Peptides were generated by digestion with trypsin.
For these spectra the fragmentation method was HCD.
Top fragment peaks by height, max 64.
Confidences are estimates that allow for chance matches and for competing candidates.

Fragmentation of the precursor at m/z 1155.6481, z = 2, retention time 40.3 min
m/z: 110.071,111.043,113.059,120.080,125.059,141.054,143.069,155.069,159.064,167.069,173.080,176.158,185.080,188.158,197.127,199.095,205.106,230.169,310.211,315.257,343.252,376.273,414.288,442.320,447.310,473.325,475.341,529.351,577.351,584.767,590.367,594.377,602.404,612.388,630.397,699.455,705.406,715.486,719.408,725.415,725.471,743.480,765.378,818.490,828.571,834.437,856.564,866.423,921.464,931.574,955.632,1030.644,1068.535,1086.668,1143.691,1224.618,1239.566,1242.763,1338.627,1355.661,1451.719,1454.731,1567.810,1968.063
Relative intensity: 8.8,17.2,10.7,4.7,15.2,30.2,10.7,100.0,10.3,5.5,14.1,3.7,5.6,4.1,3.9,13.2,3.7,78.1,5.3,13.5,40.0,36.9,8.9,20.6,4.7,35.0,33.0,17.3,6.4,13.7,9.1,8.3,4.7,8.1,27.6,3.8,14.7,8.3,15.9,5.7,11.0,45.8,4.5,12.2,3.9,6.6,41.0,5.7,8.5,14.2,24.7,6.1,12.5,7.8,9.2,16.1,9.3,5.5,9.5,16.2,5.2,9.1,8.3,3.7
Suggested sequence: [+229.1629]-LVSTLLVMGVFSDEDVK[+229.1629] [99%]
Molecular formula: C99[13C]8H178N20[15N]2O31S
Calculated monoisotopic mass: 2309.2958 Da
Error: -6.1 ppm
Explained intensity: 57%
Cleavages seen: 16 of 16
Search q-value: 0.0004
Interpreted peaks: 230.169: cleaved tag, 743.480: b(5), 856.564: b(6), 343.252: b(1), 376.273: y(1), 475.341: y(2), 630.397: b(4), 955.632: b(7), 442.320: b(2), 529.351: b(3), 1355.661: y(10), 1224.618: y(9), 719.408: y(4), 315.257: a(1), 1068.535: y(7), 725.471: b(5)-18, 1338.627: y(10)-17, 1143.691: b(9), 590.367: y(3), 1454.731: y(11), 921.464: y(6), 715.486: a(5), 1567.810: y(12), 612.388: b(4)-18, 1086.668: b(8), 834.437: y(5), 1242.763: b(10), 120.080: immonium F, 602.404: a(4), 828.571: a(6)